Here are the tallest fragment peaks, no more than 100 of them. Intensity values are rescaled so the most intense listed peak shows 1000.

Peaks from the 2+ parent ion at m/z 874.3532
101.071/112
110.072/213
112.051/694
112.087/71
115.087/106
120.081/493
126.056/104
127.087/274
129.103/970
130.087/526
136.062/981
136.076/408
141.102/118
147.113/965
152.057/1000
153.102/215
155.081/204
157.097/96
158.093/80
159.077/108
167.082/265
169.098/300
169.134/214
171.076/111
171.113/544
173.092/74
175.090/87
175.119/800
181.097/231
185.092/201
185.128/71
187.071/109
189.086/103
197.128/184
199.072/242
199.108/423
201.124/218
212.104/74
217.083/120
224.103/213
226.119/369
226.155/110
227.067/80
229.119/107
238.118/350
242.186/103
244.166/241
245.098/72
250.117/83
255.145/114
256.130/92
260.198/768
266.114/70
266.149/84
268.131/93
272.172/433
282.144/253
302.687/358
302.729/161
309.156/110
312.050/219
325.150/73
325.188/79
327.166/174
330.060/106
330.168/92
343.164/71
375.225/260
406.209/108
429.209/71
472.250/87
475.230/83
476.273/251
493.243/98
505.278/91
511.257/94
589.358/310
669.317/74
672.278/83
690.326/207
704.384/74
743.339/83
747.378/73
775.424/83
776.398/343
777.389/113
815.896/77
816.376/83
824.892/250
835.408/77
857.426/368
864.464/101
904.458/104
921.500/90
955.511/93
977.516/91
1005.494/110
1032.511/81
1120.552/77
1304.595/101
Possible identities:
1. TPM[Oxidation]DS[Phospho]DTEADLTDIK: 0.75
2. TPM[Oxidation]DSDT[Phospho]EADLTDIK: 0.10
3. T[Phospho]PM[Oxidation]DSDTEADLTDIK: 0.10
Protein match: Universal stress protein family domain-containing protein (NCU04807, V5IKM4); Protein's organism: Neurospora crassa
Labelled peaks (first sequence): 129.103: y1-H2O | 130.087: y1-NH3 | 147.113: y1 | 171.113: a2 | 181.097: b2-H2O | 199.108: b2 | 242.186: y2-H2O | 260.198: y2 | 282.144: b3-CH4SO | 330.168: int. DLT | 375.225: y3 | 476.273: y4 | 589.358: y5 | 704.384: y6 | 775.424: y7 | 904.458: y8 | 1120.552: y10 | 1304.595: y12-H3PO4

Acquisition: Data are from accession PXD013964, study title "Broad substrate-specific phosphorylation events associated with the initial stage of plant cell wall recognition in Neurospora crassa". Sampled organism(s): Neurospora crassa. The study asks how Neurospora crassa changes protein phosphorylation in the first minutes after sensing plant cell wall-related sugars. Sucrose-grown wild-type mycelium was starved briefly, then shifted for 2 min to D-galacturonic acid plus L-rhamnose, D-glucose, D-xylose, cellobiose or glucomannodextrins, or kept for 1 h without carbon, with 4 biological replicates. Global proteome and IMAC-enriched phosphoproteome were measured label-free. Experimental condition: strain: FGSC 2489; genotype: wild type; medium: Vogel's salts, pre-grown on 2% sucrose; treatment: D-galacturonic acid + L-rhamnose; dose: 1 mM each; time: 2 minute; extract: IMAC phosphopeptide enrichment. Enzymatic digestion was performed using trypsin. Acquisition was done on Q Exactive.